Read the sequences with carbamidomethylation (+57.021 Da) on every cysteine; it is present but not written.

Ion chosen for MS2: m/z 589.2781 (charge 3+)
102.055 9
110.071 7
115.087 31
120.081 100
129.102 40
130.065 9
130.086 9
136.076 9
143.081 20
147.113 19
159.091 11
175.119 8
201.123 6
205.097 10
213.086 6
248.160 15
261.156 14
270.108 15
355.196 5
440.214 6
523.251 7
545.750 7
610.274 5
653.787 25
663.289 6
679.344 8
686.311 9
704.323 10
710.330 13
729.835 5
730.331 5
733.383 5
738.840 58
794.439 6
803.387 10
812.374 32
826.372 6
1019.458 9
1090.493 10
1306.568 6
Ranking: unknown

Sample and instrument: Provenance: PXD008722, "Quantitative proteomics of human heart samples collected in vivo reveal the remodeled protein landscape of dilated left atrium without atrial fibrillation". Origin (species): Homo sapiens. Conditions of this sample: material: right atrium biopsy; clinical group: mitral valve regurgitation; fraction: 12. The protease used was trypsin. Which instrument and fragmentation? Q Exactive and HCD.